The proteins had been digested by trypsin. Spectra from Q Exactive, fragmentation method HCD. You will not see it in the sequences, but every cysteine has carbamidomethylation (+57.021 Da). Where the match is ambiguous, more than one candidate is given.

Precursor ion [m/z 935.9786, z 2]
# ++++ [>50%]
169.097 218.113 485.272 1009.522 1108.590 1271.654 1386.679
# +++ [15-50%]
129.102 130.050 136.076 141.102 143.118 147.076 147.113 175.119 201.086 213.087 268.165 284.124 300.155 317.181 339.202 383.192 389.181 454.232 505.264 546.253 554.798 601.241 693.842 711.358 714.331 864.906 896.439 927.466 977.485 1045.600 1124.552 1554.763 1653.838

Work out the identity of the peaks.
  130.050 y1-NH3
  136.076 immonium Y
  141.102 internal PA-CO
  147.076 y1
  169.097 internal PA
  201.086 y2-NH3
  213.087 internal DP
  218.113 y2
  268.165 internal PAV
  284.124 internal DPA
  300.155 y3-NH3
  317.181 y3
  339.202 internal PAVA
  383.192 internal DPAV
  485.272 y5
  505.264 b10++
  554.798 b11++
  693.842 b13++
  711.358 b7
  896.439 b9
  927.466 precursor-NH3++
  1009.522 b10
  1108.590 b11
  1271.654 b12
  1386.679 b13
  1554.763 b15
  1653.838 b16

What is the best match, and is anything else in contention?
ALGGHFQGQLVYDPAVAQ (prob. 99%)

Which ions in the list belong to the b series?
b7, b9, b10, b11, b12, b13, b15 and b16.

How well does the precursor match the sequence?
The theoretical m/z is 935.9759, which gives an error of +2.8 ppm.